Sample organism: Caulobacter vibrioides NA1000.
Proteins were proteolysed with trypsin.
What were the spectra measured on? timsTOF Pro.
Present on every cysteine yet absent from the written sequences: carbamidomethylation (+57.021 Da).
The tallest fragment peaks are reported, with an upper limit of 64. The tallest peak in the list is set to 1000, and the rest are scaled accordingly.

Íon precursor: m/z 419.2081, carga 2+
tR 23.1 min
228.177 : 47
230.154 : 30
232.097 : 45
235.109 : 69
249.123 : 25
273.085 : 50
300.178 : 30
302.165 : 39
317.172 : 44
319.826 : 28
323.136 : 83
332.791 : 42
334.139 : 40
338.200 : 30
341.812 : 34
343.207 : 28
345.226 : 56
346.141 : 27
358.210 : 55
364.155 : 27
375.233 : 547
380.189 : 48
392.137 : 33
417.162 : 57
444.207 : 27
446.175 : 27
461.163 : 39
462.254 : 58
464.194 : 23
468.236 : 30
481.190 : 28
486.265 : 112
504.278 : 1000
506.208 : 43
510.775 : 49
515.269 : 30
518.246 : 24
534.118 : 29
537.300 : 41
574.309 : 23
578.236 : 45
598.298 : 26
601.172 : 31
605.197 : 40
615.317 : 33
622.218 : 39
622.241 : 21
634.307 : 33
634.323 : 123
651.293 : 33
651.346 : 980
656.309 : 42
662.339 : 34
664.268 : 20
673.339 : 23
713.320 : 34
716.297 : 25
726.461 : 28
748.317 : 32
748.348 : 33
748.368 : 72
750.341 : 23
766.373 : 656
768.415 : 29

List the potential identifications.
ADFESLR, 0.98

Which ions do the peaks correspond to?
{"504.278": "y4", "651.346": "y5", "766.373": "y6", "375.233": "y3", "634.323": "y5-NH3", "486.265": "y4-H2O", "748.368": "y6-H2O", "358.210": "y3-NH3", "317.172": "y5-H2O(2+)", "334.139": "b3"}

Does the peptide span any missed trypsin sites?
Zero missed sites.

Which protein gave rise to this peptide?
Flagellin FljL (fljL, P18914), residues 114 to 120.

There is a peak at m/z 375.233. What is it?
m/z: 375.233 | Ion: y3 | Description: the last 3 residues (SLR), charge 1+